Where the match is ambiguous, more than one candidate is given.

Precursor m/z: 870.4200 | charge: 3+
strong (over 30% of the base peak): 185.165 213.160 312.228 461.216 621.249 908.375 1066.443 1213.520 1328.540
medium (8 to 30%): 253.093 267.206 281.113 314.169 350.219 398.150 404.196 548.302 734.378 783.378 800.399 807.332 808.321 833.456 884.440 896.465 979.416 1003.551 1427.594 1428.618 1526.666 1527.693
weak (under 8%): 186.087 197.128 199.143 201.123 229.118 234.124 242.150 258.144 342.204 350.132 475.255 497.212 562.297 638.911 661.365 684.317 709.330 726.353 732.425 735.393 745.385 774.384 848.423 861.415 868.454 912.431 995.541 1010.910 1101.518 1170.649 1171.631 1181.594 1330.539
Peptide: EALDAAGDKLVVVDFSATWC(+57.02)GPC(+57.02)K (99%)
Calculated mass: 2608.2302 Da
Precursor error: +3.1 ppm
Intensity explained: 41%
Organism: Homo sapiens
Observed mass: 2608.238 Da
Interpreted peaks:
312.228 int. LVV
314.169 b3+
350.132 int. DFS
404.196 y3+
461.216 y4+
621.249 y5+
807.332 y6+
861.415 y15-NH3++
908.375 y7+
979.416 y8+
1066.443 y9+
1213.520 y10+
1328.540 y11+
1427.594 y12+
1526.666 y13+

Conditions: The sample material stems from Homo sapiens. Recorded for this sample: material: colon mucosa biopsy (sigmoid); clinical group: healthy control; method: nanoLC C18, Q Exactive Plus, positive DDA, label-free. Fragmentation used: HCD.